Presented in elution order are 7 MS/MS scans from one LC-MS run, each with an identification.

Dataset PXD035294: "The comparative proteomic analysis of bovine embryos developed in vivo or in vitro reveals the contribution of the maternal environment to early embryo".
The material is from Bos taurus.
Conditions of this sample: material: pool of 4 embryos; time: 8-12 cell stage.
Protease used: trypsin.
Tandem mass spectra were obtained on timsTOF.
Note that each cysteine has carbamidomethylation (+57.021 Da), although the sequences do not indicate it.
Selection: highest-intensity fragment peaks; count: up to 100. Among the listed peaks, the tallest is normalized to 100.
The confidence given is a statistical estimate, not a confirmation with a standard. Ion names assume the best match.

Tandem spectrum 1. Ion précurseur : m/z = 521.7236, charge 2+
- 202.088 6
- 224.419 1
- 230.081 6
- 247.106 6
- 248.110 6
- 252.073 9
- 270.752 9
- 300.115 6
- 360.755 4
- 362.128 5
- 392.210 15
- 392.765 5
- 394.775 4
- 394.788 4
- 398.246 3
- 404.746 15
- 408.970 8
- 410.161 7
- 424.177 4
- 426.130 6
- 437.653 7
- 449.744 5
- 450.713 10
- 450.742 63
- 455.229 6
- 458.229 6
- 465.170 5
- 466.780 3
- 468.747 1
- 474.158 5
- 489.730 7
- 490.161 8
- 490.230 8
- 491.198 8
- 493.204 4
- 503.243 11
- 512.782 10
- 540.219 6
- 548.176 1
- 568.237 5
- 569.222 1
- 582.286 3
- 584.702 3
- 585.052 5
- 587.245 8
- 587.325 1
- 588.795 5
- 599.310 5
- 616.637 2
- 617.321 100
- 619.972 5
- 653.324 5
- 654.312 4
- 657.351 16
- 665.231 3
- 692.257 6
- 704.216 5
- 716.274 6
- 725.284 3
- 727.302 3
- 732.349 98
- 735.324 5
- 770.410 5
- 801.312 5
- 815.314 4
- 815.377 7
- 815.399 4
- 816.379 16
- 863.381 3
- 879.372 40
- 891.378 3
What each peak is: y6 = 617.321 | y7 = 732.349 | y8 = 879.372 | y4 = 392.210 | y5-NH3 = 503.243 | precursor-CH4SO++ iso1 = 490.230 | b5-CH4SO = 587.245 | precursor-CH4SO++ = 489.730 | b2-CH4SO = 247.106 | b3 = 426.130 | y6-H2O = 599.310
Matches:
1) YM(+15.99)DPQSASK (99%)
Calculated monoisotopic mass: 1041.4437 Da; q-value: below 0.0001

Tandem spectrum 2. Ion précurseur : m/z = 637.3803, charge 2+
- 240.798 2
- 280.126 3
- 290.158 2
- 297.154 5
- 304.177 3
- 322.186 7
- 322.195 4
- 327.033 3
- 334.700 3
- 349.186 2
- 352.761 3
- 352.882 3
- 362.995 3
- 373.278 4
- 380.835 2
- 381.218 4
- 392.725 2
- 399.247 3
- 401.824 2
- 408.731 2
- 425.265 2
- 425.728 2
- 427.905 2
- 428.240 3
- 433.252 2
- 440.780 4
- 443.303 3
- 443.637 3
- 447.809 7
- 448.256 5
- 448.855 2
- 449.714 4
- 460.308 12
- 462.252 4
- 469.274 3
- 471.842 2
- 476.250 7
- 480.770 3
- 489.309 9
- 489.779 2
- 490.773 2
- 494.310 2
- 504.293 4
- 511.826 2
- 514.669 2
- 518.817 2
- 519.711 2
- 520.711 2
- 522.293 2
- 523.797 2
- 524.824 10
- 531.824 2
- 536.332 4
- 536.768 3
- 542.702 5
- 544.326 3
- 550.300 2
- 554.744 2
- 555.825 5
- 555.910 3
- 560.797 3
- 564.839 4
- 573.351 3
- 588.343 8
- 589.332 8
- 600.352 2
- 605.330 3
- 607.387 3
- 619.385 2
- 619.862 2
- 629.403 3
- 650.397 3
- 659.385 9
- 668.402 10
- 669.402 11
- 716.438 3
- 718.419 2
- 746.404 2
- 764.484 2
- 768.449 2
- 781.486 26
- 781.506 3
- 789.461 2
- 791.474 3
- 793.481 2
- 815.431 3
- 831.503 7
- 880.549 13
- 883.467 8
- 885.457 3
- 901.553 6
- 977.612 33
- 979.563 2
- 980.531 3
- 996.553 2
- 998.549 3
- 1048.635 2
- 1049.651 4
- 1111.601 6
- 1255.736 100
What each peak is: y9 = 977.612 | y7 = 781.486 | y8 = 880.549 | y4 = 460.308 | y10++ = 524.824 | y6 = 668.402 | y9++ = 489.309 | b7-H2O = 659.385 | b6-H2O = 588.343 | b9-H2O = 883.467 | b6-NH3 = 589.332 | b5-NH3 = 476.250 | int LAH = 322.186 | b3 = 297.154 | y3 = 373.278 | y11-NH3++ = 564.839 | y8++ = 440.780 | y11++ = 573.351 | y6-H2O = 650.397 | b3-NH3 = 280.126 | y6++ = 334.700 | b10-H2O = 996.553 | y10 = 1048.635
Matches:
1) QPAPVLAHSLLK (99%)
Calculated monoisotopic mass: 1272.7554 Da; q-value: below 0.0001

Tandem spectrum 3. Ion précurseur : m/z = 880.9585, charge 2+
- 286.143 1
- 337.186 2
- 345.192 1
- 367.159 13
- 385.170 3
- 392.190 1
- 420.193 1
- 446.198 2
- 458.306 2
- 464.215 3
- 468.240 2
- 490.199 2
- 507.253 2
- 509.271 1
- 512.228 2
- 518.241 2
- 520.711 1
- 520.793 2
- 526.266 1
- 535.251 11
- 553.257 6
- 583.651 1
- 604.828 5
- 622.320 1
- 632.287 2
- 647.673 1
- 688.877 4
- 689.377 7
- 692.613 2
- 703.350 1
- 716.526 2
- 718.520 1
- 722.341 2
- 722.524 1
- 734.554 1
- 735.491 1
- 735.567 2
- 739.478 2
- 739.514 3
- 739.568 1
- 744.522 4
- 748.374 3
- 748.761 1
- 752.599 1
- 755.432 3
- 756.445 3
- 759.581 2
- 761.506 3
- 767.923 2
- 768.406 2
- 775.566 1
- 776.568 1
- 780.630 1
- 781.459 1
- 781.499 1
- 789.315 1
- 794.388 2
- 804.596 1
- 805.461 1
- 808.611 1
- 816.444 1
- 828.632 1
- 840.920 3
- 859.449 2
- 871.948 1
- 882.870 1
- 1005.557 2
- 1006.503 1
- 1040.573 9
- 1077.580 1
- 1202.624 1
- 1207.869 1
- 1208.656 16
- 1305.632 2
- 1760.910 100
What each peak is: precursor = 1760.910 | y12 = 1208.656 | b4-H2O = 367.159 | b6-H2O = 535.251 | y10 = 1040.573 | b6 = 553.257 | y12++ = 604.828 | y14++ = 688.877 | b4 = 385.170 | b5-H2O = 464.215 | y7 = 755.432 | int PAPA = 337.186 | y4 = 458.306 | y16++ = 767.923 | y10++ = 520.793 | int PEAAV = 468.240 | b8-H2O = 703.350 | b11 = 1006.503 | y17++ = 816.444 | precursor-H2O++ = 871.948
Matches:
1) EPGTPAPAPSTPEAAVLR (90%)
Calculated monoisotopic mass: 1759.9105 Da; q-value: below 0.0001

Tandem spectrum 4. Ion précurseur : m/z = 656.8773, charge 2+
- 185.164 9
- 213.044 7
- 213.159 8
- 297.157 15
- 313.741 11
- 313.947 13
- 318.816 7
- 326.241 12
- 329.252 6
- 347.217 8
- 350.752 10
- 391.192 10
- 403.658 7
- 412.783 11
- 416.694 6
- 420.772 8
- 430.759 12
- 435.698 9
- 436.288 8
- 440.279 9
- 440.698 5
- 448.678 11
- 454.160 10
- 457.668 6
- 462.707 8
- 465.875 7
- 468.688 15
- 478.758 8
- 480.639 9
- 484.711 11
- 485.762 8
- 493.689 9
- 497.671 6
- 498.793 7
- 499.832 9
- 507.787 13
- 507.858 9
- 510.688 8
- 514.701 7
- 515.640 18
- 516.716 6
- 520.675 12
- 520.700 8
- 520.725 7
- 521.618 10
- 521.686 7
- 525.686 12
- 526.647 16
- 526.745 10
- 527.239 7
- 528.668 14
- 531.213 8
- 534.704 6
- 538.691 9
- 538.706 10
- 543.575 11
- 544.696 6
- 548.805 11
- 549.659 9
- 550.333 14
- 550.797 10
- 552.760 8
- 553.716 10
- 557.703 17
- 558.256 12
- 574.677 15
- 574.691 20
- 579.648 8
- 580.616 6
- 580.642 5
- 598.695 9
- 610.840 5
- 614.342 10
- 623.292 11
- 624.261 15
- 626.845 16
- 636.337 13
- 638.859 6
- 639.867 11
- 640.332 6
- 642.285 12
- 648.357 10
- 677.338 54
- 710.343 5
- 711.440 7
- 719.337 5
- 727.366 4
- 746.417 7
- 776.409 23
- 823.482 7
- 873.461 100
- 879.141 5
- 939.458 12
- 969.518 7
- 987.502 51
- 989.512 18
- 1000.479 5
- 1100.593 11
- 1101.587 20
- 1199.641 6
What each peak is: y8 = 873.461 | y6 = 677.338 | y9 = 987.502 | y7 = 776.409 | b3 = 326.241 | y10 = 1100.593 | precursor-NH3++ = 648.357 | y10++ = 550.797 | a2 = 185.164 | b4 = 440.279 | b2 = 213.159 | int PVNTD = 527.239
Matches:
1) VILNPVNTDLSK (90%)
Calculated monoisotopic mass: 1311.7398 Da; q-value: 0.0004

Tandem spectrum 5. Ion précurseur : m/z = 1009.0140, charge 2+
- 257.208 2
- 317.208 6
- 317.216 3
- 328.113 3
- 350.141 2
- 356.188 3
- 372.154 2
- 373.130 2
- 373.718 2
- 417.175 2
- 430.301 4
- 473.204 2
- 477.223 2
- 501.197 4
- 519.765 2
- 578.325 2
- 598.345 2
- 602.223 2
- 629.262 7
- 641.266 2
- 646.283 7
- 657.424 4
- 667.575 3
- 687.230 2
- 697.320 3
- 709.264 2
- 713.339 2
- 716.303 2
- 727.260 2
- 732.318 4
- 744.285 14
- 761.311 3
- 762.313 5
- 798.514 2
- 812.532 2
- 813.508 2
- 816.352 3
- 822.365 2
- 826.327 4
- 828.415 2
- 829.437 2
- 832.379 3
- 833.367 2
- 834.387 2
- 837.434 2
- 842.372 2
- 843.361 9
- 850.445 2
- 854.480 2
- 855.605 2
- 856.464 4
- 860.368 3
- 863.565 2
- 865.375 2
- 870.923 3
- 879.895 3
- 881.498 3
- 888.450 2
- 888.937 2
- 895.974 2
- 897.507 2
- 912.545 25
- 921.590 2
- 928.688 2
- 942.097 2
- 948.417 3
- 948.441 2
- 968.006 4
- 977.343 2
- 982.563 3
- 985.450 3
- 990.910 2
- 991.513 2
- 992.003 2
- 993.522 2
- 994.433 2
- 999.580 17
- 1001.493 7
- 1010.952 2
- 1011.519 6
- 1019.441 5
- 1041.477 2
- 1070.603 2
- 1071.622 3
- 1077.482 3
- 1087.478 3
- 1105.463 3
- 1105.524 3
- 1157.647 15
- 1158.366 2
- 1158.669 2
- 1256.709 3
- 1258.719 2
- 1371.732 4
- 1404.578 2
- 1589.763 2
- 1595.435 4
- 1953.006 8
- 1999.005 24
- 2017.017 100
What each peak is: precursor = 2017.017 | y9 = 912.545 | y10 = 999.580 | y12 = 1157.647 | b6-NH3 = 744.285 | b7-NH3 = 843.361 | b5-NH3 = 629.262 | b5 = 646.283 | y14 = 1371.732 | b4-NH3 = 501.197 | y4 = 430.301 | y6 = 657.424 | b7 = 860.368 | y3 = 317.216 | b6 = 761.311 | b10-H2O = 1087.478 | b10 = 1105.463 | y13 = 1256.709 | y10-NH3 = 982.563 | a10 = 1077.482 | a7 = 832.379 | y11 = 1070.603 | y17++ = 888.450 | b3-NH3 = 372.154 | b10-CH4SO = 1041.477 | b7-H2O = 842.372
Matches:
1) QLM(+15.99)EQDVSASPSAQVLGLK (99%)
Calculated monoisotopic mass: 2016.0198 Da; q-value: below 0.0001

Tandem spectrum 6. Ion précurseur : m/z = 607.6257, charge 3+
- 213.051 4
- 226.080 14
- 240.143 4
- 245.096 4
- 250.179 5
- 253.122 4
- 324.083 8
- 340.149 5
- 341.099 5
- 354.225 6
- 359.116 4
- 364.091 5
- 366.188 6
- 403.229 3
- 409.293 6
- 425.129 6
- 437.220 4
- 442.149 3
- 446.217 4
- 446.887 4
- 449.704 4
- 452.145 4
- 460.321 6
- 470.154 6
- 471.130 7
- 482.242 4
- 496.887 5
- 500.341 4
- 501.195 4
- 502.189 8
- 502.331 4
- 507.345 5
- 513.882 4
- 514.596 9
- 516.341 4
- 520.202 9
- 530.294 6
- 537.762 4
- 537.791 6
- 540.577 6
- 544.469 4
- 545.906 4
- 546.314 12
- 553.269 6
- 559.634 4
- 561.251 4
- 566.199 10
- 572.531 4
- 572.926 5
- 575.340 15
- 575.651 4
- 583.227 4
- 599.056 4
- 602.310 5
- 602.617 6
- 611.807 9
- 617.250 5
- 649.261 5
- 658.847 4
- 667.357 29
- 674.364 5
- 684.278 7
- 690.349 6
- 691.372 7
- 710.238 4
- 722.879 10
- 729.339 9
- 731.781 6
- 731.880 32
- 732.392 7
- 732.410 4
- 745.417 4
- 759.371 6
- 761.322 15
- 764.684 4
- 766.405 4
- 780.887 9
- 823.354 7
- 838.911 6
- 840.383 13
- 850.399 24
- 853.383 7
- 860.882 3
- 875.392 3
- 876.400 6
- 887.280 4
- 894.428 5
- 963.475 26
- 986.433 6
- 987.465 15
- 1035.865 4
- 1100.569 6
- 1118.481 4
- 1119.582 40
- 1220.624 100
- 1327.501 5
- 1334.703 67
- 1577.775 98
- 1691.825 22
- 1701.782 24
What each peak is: y10 = 1220.624 | y13 = 1577.775 | y9 = 1119.582 | y12++ = 731.880 | y11++ = 667.357 | y8 = 963.475 | y7 = 850.399 | y14 = 1691.825 | y5 = 575.340 | b2-H2O = 226.080 | b7-H2O = 840.383 | y12-H2O++ = 722.879 | y13-NH3++ = 780.887 | b4-NH3 = 471.130 | b6-H2O = 684.278 | b4-H2O = 470.154 | y10-NH3++ = 602.310 | b3 = 359.116 | y11-NH3++ = 658.847 | b5-H2O = 583.227 | y8++ = 482.242
Matches:
1) ENDELTRICDDLISK (99%)
Calculated monoisotopic mass: 1819.8622 Da; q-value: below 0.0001

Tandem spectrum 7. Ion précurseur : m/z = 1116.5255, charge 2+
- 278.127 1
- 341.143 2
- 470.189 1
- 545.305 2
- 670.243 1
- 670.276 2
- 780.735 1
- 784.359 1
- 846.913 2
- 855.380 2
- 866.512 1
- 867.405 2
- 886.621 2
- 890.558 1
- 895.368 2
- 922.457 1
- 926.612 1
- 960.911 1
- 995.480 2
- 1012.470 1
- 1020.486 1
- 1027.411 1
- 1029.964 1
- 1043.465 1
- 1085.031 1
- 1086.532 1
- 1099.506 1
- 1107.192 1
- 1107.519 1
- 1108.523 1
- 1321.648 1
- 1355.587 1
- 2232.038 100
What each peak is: precursor = 2232.038 | b3 = 341.143 | b8-NH3 = 895.368 | b4 = 470.189 | b12 = 1355.587 | b9 = 1027.411 | precursor-H2O++ = 1107.519 | b18++ = 1043.465
Matches:
1) NPEEAELEDTLNHVM(+15.99)TVFK (90%)
Calculated monoisotopic mass: 2231.0416 Da; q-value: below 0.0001